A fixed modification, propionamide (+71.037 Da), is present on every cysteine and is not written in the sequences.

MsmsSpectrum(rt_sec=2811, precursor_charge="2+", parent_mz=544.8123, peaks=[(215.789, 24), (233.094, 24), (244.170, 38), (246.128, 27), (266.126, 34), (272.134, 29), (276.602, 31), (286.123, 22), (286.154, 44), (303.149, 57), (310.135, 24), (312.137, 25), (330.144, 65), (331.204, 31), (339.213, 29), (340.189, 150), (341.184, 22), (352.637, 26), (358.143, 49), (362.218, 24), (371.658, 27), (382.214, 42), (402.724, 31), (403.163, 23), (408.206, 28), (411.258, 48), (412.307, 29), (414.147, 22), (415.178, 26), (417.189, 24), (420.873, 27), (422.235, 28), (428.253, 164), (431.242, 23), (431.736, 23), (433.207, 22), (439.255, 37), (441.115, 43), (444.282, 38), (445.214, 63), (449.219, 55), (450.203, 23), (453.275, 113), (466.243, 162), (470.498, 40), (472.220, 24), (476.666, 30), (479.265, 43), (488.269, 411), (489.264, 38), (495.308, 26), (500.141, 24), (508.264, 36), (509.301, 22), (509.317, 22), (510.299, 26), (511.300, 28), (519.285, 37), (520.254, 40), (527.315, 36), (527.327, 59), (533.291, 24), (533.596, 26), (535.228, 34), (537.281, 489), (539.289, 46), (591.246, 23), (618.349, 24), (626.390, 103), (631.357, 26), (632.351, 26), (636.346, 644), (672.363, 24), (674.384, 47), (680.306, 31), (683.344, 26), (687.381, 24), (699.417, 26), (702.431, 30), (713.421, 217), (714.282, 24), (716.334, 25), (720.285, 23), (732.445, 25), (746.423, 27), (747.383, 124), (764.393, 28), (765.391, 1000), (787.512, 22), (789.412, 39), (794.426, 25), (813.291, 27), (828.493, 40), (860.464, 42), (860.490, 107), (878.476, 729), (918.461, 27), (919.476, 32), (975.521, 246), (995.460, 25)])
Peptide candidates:
#1 LPLEVAYQR	99%
PTMs: none
Precursor error: +6.8 ppm
Explained intensity: 59%
Cleavages seen: 6 of 8
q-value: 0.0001
Protein: Plectin (PLEC, Q15149)
Location: 3955-3963
Protein's organism: Homo sapiens
Measured neutral mass: 1087.610 Da
Peptide ends: one end was not made by the enzyme
Identified fragments: 765.391: y6; 878.476: y7; 636.346: y5; 537.281: y4; 488.269: y8++; 975.521: y8; 466.243: y3; 340.189: internal PLE; 747.383: y6-H2O; 453.275: b4; 449.219: y3-NH3; 286.154: y2-NH3; 479.265: y8-H2O++; 860.464: y7-H2O; 520.254: y4-NH3; 439.255: internal PLEV

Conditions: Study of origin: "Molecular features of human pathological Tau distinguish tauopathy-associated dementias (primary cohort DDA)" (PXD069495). The sample material stems from Homo sapiens. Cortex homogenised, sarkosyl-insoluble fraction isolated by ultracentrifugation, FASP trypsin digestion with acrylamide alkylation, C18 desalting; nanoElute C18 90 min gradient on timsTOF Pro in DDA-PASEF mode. The sample: material: cerebral cortex; clinical group: Alzheimer disease; extract: sarkosyl-insoluble fraction. Cleavage enzyme: trypsin. Tandem mass spectra were obtained on timsTOF Pro.